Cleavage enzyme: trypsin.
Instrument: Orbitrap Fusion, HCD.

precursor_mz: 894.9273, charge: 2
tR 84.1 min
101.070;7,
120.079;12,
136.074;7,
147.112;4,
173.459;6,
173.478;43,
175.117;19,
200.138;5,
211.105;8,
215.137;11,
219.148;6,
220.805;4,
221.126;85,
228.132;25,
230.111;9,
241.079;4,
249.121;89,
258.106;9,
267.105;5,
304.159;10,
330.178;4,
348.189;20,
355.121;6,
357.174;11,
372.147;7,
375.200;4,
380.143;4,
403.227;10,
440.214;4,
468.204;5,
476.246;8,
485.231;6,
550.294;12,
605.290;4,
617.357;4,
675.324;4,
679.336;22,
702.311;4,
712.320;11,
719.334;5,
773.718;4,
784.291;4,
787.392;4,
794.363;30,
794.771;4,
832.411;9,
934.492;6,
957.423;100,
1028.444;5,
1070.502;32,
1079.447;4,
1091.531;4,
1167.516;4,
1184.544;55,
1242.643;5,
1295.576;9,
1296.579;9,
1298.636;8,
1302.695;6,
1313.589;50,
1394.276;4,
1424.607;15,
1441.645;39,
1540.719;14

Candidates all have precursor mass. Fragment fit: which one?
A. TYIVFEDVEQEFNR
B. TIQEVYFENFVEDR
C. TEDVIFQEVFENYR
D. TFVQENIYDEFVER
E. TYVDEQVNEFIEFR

D, that is, TFVQENIYDEFVER.

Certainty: very high, 99%
Peak identities: imm Q at 101.070, imm F at 120.079, imm Y at 136.074, y1 at 175.117, int. VQ-CO at 200.138, a2 at 221.126, int. VQ at 228.132, int. QE-CO at 230.111, b2 at 249.121, int. QE at 258.106, y2 at 304.159, b3-H2O at 330.178, b3 at 348.189, int. VQE at 357.174, int. QEN at 372.147, int. FVQ at 375.200, y3 at 403.227, b4 at 476.246, int. QENI at 485.231, y4 at 550.294, b5 at 605.290, y5 at 679.336, b6-NH3 at 702.311, y11-H2O++ at 712.320, b6 at 719.334, y6 at 794.363, b7 at 832.411, y7 at 957.423, y8 at 1070.502, y9-NH3 at 1167.516, y9 at 1184.544, y10-H2O at 1295.576, y10-H2O isotope at 1296.579, y10 at 1313.589, y11-NH3 at 1424.607, y11 at 1441.645, y12 at 1540.719